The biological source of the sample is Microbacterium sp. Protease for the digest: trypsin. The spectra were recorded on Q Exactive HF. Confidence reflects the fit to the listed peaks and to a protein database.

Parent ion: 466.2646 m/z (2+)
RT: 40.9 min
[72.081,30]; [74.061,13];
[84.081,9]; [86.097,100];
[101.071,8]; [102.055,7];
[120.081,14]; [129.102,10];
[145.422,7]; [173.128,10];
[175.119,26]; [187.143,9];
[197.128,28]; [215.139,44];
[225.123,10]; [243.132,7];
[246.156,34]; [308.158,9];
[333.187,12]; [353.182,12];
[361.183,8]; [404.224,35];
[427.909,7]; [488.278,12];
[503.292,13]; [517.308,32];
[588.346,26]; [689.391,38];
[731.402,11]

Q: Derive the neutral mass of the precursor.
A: 930.515 Da. Working: subtract the proton mass 1.00728 from the m/z, then multiply by 2.

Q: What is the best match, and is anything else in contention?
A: ELTALAGTR (0.99)

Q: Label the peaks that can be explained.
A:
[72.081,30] ?; [74.061,13] T immonium;
[84.081,9] ?; [86.097,100] L/I immonium;
[101.071,8] ?; [102.055,7] a1;
[120.081,14] ?; [129.102,10] ?;
[145.422,7] ?; [173.128,10] ?;
[175.119,26] y1; [187.143,9] ?;
[197.128,28] ?; [215.139,44] a2;
[225.123,10] b2-H2O; [243.132,7] b2;
[246.156,34] ?; [308.158,9] ?;
[333.187,12] y3; [353.182,12] ?;
[361.183,8] ?; [404.224,35] y4;
[427.909,7] ?; [488.278,12] ?;
[503.292,13] ?; [517.308,32] y5;
[588.346,26] y6; [689.391,38] y7;
[731.402,11] ?

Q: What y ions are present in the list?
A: y1, y3, y4, y5, y6 and y7.

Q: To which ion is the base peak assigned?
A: For m/z 86.097, the assignment is L/I immonium: the immonium ion of leucine or isoleucine.

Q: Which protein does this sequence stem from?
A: C4-type zinc ribbon domain-containing protein (NMQ05_08280, A0ACD4BBL3, Microbacterium maritypicum), residues 50 to 58 (other genes whose proteins hold it: 2).

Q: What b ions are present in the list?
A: b2.